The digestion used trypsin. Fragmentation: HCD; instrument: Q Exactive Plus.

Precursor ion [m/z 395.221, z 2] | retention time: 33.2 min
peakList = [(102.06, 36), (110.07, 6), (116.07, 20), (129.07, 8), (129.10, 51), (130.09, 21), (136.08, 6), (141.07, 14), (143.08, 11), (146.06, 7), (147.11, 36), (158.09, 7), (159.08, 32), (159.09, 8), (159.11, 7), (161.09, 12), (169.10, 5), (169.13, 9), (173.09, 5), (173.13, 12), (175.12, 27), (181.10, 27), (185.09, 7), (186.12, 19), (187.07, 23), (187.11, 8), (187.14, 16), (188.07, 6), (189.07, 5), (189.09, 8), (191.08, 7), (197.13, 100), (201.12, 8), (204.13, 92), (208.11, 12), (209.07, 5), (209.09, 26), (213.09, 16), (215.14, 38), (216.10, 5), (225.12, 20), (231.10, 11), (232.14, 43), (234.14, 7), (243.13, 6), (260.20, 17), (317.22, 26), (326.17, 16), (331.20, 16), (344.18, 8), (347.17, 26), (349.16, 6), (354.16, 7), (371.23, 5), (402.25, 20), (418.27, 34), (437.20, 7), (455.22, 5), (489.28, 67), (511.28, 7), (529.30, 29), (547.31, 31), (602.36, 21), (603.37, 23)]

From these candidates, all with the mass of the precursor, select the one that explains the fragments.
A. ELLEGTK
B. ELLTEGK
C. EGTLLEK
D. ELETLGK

D. In terms of matched b and y ions, the counts are 3 for A, 4 for B, 3 for C and 6 for D.

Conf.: 0.99
Ion assignments:
204.13  y2
129.10  y1-H2O
215.14  a2
147.11  y1
102.06  a1
418.27  y4
547.31  y5
529.30  y5-H2O
317.22  y3
130.09  y1-NH3
225.12  b2-H2O
186.12  y2-H2O
344.18  a3
201.12  y4-NH3^2
187.11  y2-NH3
354.16  b3-H2O
243.13  b2
455.22  b4-H2O